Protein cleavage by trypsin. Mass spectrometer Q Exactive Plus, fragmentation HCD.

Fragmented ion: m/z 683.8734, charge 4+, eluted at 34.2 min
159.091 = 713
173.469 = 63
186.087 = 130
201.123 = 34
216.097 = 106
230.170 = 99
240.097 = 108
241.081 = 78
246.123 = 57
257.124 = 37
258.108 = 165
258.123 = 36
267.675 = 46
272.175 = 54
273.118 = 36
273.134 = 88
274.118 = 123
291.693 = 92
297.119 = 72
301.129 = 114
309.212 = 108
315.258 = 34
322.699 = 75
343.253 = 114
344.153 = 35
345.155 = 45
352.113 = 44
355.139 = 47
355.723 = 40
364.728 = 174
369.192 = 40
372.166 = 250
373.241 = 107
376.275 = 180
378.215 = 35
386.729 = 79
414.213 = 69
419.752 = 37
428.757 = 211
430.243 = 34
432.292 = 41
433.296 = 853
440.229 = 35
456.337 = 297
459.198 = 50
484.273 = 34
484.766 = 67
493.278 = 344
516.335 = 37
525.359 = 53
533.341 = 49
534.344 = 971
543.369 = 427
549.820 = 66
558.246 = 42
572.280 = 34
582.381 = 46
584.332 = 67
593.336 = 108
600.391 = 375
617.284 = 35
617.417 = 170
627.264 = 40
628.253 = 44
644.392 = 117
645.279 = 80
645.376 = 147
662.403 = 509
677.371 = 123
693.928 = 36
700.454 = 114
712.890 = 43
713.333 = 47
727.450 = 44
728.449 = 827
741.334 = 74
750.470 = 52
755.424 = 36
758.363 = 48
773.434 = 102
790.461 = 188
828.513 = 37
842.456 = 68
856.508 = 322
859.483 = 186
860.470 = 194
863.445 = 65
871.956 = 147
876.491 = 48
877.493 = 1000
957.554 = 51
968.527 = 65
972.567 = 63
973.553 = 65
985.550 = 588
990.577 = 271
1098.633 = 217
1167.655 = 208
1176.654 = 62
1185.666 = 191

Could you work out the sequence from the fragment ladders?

The 4+ precursor at m/z 683.8734 corresponds to a neutral mass of 2731.464 Da.

Stepping through the y ions from the C-terminus, beginning from water plus a proton (19.018):
y1 376.275: +357.257 = K(+229.16)
y2 433.296: +57.021 = G
y3 534.344: +101.048 = T
y4 662.403: +128.059 = Q
y5 790.461: +128.058 = Q
y6 877.493: +87.032 = S
y7 990.577: +113.084 = L/I
y8 1176.654: +186.077 = W
Subtracting the last y ion from MH+: 1555.82 = residues left unassigned

From a start of one proton (1.007), the b ions read from the N-terminal end:
b1 343.253: +342.246 = L/I with the terminal +229.16
b2 456.337: +113.084 = L/I
b3 543.369: +87.032 = S
b4 600.391: +57.022 = G
b5 728.449: +128.058 = Q
b6 856.508: +128.059 = Q
b7 985.550: +129.042 = E
b8 1098.633: +113.083 = L/I
b9 1185.666: +87.033 = S

Joining the ladders at b 1185.666 and y 1176.654: 371.16 = residues left unassigned

Reading, N- to C-terminus: [TMT6plex]-LLSGQQELS[371.16]WLSQQTGK[TMT6plex] (unresolved stretches are given as masses). L stands for leucine or isoleucine, which have the same mass.

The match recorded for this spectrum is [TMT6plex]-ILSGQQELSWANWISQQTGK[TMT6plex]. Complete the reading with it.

371.16 Da is WAN, whose residues add up to 371.159.
The peptide's calculated mass is 2731.470 Da.

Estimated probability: 0.99
Matched peaks: 159.091 is Imm-W, 186.087 is int(GQ), 201.123 is int(LS), 216.097 is int(SQ), 230.170 is tag ion, 240.097 is int(QE-H2O), 246.123 is int(SW-CO), 257.124 is int(QQ), 258.108 is int(QE), 258.123 is int(WA), 267.675 is y3++, 273.118 is int(SGQ), 273.134 is int(NW-CO), 274.118 is int(SW), 301.129 is int(NW), 315.258 is a1, 322.699 is y4-H2O++, 343.253 is b1, 345.155 is int(SWA), 372.166 is int(WAN), 376.275 is y1, 386.729 is y5-H2O++, 414.213 is int(NWI), 430.243 is y6-H2O++, 433.296 is y2, 456.337 is b2, 459.198 is int(SWAN), 516.335 is y3-H2O, 525.359 is b3-H2O, 534.344 is y3, 543.369 is b3, 558.246 is int(WANW), 582.381 is b4-H2O, 600.391 is b4, 644.392 is y4-H2O, 645.376 is y4-NH3, 662.403 is y4, 700.454 is a5, 728.449 is b5, 773.434 is y5-NH3, 790.461 is y5, 828.513 is a6, 856.508 is b6, 859.483 is y6-H2O, 860.470 is y6-NH3, 877.493 is y6, 957.554 is a7, 968.527 is b7-NH3, 972.567 is y7-H2O, 973.553 is y7-NH3, 985.550 is b7, 990.577 is y7, 1098.633 is b8, 1167.655 is b9-H2O, 1176.654 is y8, 1185.666 is b9